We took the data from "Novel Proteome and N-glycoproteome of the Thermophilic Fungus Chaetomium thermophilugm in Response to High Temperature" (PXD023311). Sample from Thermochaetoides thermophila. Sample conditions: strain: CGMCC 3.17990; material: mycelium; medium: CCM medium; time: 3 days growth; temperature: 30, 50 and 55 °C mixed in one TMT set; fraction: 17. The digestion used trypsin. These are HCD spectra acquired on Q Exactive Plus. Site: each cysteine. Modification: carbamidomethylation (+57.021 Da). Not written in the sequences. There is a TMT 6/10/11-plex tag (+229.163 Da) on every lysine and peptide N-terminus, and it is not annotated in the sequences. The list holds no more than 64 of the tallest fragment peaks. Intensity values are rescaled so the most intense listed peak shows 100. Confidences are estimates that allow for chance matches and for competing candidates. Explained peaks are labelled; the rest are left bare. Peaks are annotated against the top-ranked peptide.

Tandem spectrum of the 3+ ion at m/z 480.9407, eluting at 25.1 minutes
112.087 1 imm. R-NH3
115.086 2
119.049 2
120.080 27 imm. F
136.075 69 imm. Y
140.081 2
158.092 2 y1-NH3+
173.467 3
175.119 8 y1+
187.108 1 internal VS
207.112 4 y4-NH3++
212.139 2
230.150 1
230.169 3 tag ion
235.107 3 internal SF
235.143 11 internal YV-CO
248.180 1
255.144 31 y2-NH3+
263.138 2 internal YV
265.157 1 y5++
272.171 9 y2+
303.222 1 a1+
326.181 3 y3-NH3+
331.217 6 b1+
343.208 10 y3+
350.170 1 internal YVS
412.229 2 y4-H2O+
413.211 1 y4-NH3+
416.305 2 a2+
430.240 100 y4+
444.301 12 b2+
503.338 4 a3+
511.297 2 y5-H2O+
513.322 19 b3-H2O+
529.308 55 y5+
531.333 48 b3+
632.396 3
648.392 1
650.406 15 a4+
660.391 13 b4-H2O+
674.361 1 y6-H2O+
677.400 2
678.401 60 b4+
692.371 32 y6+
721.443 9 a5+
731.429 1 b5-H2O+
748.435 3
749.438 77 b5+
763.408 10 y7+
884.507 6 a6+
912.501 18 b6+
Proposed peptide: TLSFAYVSAPR (confidence 99%)
Chemical formula: C64[13C]4H106N15[15N]O18 | Theoretical neutral mass: 1439.7976 Da | Precursor error: +1.9 ppm | Explained intensity: 97% | Bonds covered: 10 of 10 | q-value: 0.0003 | Protein match: Probable endonuclease LCL3 (CTHT_0013430, G0S1F7) | Residues: 31-41 | Precursor neutral mass: 1439.800 Da | Residues whose order the peaks leave open: none